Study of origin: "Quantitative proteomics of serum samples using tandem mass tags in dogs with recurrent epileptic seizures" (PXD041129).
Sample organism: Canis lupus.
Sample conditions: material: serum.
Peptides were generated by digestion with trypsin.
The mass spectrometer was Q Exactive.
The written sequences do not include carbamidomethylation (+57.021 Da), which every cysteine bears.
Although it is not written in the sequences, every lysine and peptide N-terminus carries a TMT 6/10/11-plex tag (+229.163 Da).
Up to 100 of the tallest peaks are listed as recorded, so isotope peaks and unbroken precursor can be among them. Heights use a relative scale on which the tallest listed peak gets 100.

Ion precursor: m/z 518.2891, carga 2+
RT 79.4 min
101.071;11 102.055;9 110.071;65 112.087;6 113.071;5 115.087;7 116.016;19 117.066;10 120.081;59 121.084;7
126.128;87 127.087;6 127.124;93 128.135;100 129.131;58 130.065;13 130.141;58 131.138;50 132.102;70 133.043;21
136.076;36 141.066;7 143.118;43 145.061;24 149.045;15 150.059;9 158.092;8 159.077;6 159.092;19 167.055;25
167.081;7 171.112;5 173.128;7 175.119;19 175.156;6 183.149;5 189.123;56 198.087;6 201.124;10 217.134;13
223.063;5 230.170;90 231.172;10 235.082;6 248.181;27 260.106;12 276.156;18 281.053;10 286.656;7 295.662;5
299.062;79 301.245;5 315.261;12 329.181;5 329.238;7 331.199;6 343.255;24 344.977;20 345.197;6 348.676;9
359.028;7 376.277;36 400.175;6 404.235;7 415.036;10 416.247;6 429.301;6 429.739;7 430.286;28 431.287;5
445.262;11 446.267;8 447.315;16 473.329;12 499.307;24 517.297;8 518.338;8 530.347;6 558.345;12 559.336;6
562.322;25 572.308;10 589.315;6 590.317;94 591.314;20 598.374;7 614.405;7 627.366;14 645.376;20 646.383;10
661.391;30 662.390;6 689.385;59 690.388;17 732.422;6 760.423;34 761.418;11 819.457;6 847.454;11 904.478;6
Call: LSCVASGL [0.50]; or LSCVASGI [0.50]
These differ only by I and L, which have the same mass.
Annotation for the first candidate: 132.102 (y1); 189.123 (y2); 276.156 (y3); 343.255 (b1); 430.286 (b2); 590.317 (b3); 689.385 (b4); 760.423 (b5); 847.454 (b6); 904.478 (b7); 171.112 (y2-H2O); 329.181 (y4-H2O); 572.308 (b3-H2O); 315.261 (a1); 562.322 (a3); 661.391 (a4); 732.422 (a5); 819.457 (a6); 133.043 (imm(C(cam))); 230.170 (cleaved tag); 126.128 (reporter); 127.124 (reporter); 128.135 (reporter); 129.131 (reporter); 130.141 (reporter); 131.138 (reporter); 231.172 (cleaved tag isotope); 431.287 (b2 isotope); 662.390 (a4 isotope); 690.388 (b4 isotope)